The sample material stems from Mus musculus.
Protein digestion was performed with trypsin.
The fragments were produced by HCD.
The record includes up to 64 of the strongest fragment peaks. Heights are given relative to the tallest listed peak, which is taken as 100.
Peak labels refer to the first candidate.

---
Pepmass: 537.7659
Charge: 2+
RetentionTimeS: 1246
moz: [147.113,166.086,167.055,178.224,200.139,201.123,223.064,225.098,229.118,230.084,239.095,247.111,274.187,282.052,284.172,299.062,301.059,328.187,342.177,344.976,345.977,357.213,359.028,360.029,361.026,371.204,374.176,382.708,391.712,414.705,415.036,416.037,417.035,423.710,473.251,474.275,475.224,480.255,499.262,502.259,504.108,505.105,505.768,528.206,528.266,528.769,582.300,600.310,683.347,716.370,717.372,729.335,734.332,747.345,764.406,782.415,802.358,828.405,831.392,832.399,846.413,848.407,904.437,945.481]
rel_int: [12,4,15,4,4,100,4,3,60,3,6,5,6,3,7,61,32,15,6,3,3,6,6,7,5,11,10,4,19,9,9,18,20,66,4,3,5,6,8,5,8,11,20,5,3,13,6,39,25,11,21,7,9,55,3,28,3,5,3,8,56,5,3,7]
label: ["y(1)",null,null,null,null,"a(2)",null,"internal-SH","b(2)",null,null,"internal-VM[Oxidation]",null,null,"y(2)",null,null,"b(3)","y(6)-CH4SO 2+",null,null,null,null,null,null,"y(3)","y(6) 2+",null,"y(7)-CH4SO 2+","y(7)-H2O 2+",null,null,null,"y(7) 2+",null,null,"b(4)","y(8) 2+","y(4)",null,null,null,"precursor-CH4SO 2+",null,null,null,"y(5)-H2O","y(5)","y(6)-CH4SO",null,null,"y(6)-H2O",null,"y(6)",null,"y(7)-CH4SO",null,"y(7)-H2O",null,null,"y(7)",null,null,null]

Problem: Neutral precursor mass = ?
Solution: M = (m/z − 1.00728) × 2 = 1073.517 Da.

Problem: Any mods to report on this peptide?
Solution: Yes. To be listed: oxidation on M4.

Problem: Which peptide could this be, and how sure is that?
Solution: DIVM[Oxidation]TQSHK (99%)

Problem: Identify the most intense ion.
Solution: Peak at m/z 201.123, assigned a(2): the first 2 residues (DI), charge 1+, minus CO.

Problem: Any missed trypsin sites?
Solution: The peptide contains none.

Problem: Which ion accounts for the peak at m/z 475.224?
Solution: At m/z 475.224: b(4), corresponding to the first 4 residues (DIVM), charge 1+.